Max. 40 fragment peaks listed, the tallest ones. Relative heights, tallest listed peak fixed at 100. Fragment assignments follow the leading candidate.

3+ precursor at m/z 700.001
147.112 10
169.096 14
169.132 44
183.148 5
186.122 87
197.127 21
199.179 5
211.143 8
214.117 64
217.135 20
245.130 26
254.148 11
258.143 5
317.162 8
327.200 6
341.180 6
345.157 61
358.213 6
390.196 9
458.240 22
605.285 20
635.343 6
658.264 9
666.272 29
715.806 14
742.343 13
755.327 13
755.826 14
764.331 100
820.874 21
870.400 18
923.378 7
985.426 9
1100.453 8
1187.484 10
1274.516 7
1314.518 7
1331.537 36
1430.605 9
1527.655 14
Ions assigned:
ion	m/z
y1	147.11
y3	390.20
y5	605.29
y6	742.34
y8	870.40
y9	985.43
y10	1100.45
y11	1187.48
y12	1274.52
y13	1331.54
y13^2+	666.27
y14	1430.61
y14^2+	715.81
y15	1527.66
y15^2+	764.33
y16^2+	820.87
b2	214.12
b3	345.16
b4	458.24
y2-18	258.14
y13-17	1314.52
y15-18^2+	755.33
y15-17^2+	755.83
a2	186.12
a3	317.16
internal-PV-28	169.13
internal-LP-28	183.15
internal-PV	197.13
internal-LP	211.14
internal-ML-28	217.14
internal-ML	245.13
internal-PVG	254.15
internal-PVGS	341.18
internal-MLL	358.21
Shortlist: {"NVMLLPVGSSDDGAHSQNEK": 0.99}
PTMs: none | Formula: C86H140N26O33S | Theoretical neutral mass: 2096.9797 Da | Matched intensity: 94% | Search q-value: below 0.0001 | Order not shown by the fragments: N1-V2, G13-A14, S16-Q17, N18-E19

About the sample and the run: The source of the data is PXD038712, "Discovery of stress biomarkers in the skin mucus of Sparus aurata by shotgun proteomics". The specimen is from Sparus aurata. Sample conditions: material: skin mucus; treatment: hypoxia. The peptides result from digestion with trypsin. The peptides were measured on Q Exactive.